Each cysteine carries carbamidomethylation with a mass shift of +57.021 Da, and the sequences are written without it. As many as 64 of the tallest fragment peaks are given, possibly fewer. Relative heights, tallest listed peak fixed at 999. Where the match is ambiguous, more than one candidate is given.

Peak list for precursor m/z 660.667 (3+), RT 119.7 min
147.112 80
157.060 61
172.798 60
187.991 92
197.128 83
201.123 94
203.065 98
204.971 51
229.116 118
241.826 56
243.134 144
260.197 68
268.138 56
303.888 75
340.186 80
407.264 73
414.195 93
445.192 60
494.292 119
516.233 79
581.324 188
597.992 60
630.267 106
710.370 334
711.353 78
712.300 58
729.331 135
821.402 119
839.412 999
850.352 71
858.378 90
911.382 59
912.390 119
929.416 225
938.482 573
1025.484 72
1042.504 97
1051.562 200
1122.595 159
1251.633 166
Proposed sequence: SDLEANVEALVEESSFLK
Confidence in the match: 99%
Molecular formula: C86H138N20O33
Matched intensity: 83%
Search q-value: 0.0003
Annotation: y_7+ at 839.412; y_8+ at 938.482; y_6+ at 710.370; b_9+ at 929.416; y_9+ at 1051.562; y_5+ at 581.324; y_11+ at 1251.633; y_10+ at 1122.595; internal-LE at 243.134; b_7+ at 729.331; y_4+ at 494.292; y_7-H2O+ at 821.402; b_9-NH3+ at 912.390; internal-DL at 229.116; b_6+ at 630.267; b_2+ at 203.065; b_10+ at 1042.504; internal-DL-CO at 201.123; internal-EANV at 414.195; b_8+ at 858.378; y_1+ at 147.112; b_5+ at 516.233; y_3+ at 407.264; b_10-NH3+ at 1025.484; y_2+ at 260.197; b_4+ at 445.192

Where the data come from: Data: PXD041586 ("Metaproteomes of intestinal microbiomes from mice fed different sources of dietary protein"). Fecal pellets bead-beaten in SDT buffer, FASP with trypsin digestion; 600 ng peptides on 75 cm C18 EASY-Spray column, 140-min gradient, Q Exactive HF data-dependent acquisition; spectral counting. The sample: strain: C57BL/6J; material: feces; treatment: 20% casein protein diet. The digesting enzyme was trypsin. The peptide ions were fragmented by HCD; the mass spectrometer was Q Exactive HF.